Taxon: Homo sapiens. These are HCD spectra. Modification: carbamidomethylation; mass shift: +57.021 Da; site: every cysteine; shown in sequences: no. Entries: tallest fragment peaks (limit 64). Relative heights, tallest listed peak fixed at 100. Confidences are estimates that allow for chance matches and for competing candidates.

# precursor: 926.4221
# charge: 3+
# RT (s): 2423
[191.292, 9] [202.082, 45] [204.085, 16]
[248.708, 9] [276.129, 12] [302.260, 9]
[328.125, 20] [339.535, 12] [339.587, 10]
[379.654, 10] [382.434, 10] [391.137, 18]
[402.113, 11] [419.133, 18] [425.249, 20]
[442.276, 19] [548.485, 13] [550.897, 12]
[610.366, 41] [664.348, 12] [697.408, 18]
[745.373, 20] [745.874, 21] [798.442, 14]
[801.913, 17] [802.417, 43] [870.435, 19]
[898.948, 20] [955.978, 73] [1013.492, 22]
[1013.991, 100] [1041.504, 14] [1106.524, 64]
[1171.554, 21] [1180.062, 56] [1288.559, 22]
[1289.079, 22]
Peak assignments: y4 = 442.276, y6 +PA = 610.366, y7 +S = 697.408, y8 +T = 798.442, y13²⁺ = 745.373, y14²⁺ +L = 801.913, y15²⁺ +H = 870.435, y16²⁺ +G = 898.948, y17²⁺ +N = 955.978, y18²⁺ +D = 1013.492, y19²⁺ +W = 1106.524, y20²⁺ +F = 1180.062, b3 +GSG = 202.082, b5 +GC = 419.133, y4-NH3 = 425.249, y20-NH3²⁺ = 1171.554, a5 = 391.137, y13²⁺+i = 745.874
Best match: GSGGCFWDNGHLYREDQTSPAPGLR, probability 0.99
Modified residues: only the fixed ones
Monoisotopic mass: 2776.2412 Da
Mass error: +1.2 ppm
Bond coverage: 13 of 24
From protein: Phosphoinositide-3-kinase-interacting protein 1 (PIK3IP1, Q96FE7)
Protein positions: 21-45
Protein's organism: Homo sapiens
Order taken from the database: G1-G3, G4-C5, Y13-Q17, P20-A21, P22-R25